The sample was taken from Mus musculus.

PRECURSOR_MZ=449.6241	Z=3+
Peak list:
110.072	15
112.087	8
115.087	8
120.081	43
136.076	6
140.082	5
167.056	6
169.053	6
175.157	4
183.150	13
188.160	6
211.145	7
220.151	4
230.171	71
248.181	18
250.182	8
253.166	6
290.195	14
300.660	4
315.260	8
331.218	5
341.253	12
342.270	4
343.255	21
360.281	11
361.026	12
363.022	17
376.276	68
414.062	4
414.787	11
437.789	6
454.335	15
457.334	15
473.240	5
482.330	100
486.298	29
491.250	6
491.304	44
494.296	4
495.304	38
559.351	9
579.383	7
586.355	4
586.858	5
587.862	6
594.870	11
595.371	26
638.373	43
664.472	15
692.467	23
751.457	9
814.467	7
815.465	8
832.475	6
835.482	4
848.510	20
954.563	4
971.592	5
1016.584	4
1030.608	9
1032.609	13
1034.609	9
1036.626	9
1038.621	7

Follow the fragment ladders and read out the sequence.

Converting the precursor at m/z 449.6241 (3+) to neutral mass gives 1345.850 Da.

Reading the y ions from the C-terminus, with water plus a proton (19.018) as the start:
y1 376.276: +357.258 = K(+229.16)
y2 491.304: +115.028 = maybe D
y3 638.373: +147.069 = F
y4 751.457: +113.084 = L/I
y5 848.510: +97.053 = P
MH+ minus the last y ion: 498.35 = possibly L/I + R, after taking off the terminal +229.16

With a proton (1.007) as the starting point, the b ladder from the N-terminus reads:
b1 343.255: +342.248 = L/I with the terminal +229.16
b? 971.592: +628.337 = residues not identified by this step
Last b ion to MH+ minus water: 357.26 = K(+229.16)

b 343.255 plus y 848.510 differs from the neutral mass plus two protons by 156.10 = R

The steps fix [TMT6plex]-LRPLF<115.028>K[TMT6plex], where a mass stands for residues that they leave open. Mass does not tell L from I, so L stands for either.

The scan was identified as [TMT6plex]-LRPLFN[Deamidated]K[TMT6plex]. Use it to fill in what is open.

115.028 Da is N[Deamidated], whose residues add up to 115.027.
The peptide's calculated mass is 1345.849 Da.

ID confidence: 0.99
Matched peaks: 112.087 = imm R-NH3 | 120.081 = imm F | 183.150 = internal PL-CO | 211.145 = internal PL | 230.171 = intact tag | 250.182 = b2^2+ | 290.195 = b3-NH3^2+ | 315.260 = a1 | 343.255 = b1 | 376.276 = y1 | 473.240 = internal PLFN[Deamidated] | 482.330 = b2-NH3 | 486.298 = b6^2+ | 491.304 = y2 | 494.296 = y6-NH3^2+ | 579.383 = b3-NH3 | 638.373 = y3 | 692.467 = b4-NH3 | 751.457 = y4 | 848.510 = y5 | 954.563 = b6-NH3 | 971.592 = b6